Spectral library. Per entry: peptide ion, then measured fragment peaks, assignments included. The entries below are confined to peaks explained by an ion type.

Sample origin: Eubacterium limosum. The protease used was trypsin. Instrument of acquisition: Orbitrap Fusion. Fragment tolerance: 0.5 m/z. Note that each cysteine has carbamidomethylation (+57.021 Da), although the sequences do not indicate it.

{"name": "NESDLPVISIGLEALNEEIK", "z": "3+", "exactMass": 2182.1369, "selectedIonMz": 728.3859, "peak_mz": [518.3,559.3,560.4,615.3,632.3,633.4,684.3,719.9,745.5,746.6,816.4,868.5,937.5,962.5,1019.2,1068.6], "ab": [38,89,26,43,100,41,33,51,60,31,45,58,28,66,90,27], "ann": ["y4+","b5+","b5+ 13C","y5-NH3+ or y11++","y5+","y5+ 13C","b13++","b14++","y6+","y6+ 13C","y7+","b8+","b9-H2O+","b18++","b19++","b10+"]}
Confidence: 0.99

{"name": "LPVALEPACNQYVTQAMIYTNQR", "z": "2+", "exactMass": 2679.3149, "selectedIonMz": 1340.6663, "peak_mz": [518.3,623.4,681.4,682.5,794.5,795.6,925.5,926.5,996.7,1029.7,1124.6,1225.7,1226.7,1324.8,1455.9,1456.9,1487.8,1488.9,1556.8,1615.9,1684.9,1729.9,1731.1,1756.0,1887.1,1888.0], "ab": [18,22,93,23,27,18,33,19,64,36,19,100,31,59,41,20,37,43,37,26,25,24,18,23,41,20], "ann": ["y4+","b6+","y5+","y5+ 13C","y6+","y6+ 13C","y7+","y7+ 13C","y8+","y17++","y9+","y10+","y10+ 13C","y11+","b13+","b13+ 13C","y12+","y12+ 13C","b14+","y13+","b15+","y14+","y14+ 13C","b16+","b17+","b17+ 13C"]}
Confidence: 0.99

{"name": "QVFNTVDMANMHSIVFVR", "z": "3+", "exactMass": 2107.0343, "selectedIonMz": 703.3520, "peak_mz": [520.4,587.5,627.8,653.1,686.2,697.7,710.4,720.4,760.0,810.6,867.8,941.2,988.6], "ab": [4,4,10,12,13,100,10,3,13,12,8,29,3], "ann": ["y4+","y10++","y16+++","y11++","b12-H2O++ or b12-NH3++","prec-H2O+++","y12++","y6+","y13++","y14++","y15++","y16++","y8+"]}
Confidence: 0.99

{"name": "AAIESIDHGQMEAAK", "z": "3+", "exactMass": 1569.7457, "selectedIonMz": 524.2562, "peak_mz": [256.2,385.3,471.3,477.3,494.0,500.9,550.5,594.0,649.6,658.6,715.1,750.6], "ab": [4,4,8,100,5,3,6,36,9,66,91,6], "ann": ["b3+","b4+","y13-H2O+++ or y13-NH3+++","y13+++","y9++","y14+++","y10++","y11++","y12-H2O++","y12++","y13++","y14++"]}
Confidence: 0.99